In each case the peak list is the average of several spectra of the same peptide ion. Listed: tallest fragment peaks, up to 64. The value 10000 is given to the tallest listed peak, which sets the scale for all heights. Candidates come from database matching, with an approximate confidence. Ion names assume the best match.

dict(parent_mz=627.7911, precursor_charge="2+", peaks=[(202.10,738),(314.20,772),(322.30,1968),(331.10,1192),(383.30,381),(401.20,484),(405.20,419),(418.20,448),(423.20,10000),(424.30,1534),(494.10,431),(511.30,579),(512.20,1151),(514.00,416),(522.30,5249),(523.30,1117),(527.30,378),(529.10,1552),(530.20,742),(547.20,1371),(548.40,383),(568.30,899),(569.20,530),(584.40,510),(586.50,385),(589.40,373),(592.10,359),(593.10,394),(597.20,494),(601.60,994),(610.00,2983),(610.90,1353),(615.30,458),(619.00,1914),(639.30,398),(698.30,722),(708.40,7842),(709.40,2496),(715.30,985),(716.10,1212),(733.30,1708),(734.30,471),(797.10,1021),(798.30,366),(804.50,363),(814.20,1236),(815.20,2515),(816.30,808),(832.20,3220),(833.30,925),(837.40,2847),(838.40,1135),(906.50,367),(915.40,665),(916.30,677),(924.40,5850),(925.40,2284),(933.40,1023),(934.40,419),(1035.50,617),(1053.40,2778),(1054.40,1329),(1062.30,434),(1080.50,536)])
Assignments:
202.10	b2
314.20	b3-NH3
322.30	y2
331.10	b3
401.20	b4-NH3
405.20	y3-H2O
418.20	b4
423.20	y3
424.30	y3 isotope
522.30	y4
523.30	y4 isotope
527.30	y8++
529.10	b5-H2O
547.20	b5
584.40	y9++
619.00	prec-H2O++
708.40	y5
709.40	y5 isotope
715.30	b6-H2O
733.30	b6
734.30	b6 isotope
815.20	b7-NH3
816.30	b7-NH3 isotope
832.20	b7
833.30	b7 isotope
837.40	y6
838.40	y6 isotope
906.50	y7-H2O
915.40	b8-H2O
916.30	b8-NH3
924.40	y7
925.40	y7 isotope
933.40	b8
934.40	b8 isotope
1035.50	y8-H2O
1053.40	y8
1054.40	y8 isotope
1080.50	b9
Candidates:
1) SNESEWVTFR	very strong
Mods: none
From protein: Serine/threonine kinase YeaG (yeaG, P0ACY3)
Residues: 303-312
Protein's organism: Escherichia coli
Order not fixed by the main ion series: none

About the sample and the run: Sample species: Escherichia coli. Dissociation method: CID. MS2 resolution: low (0.5 m/z tolerance).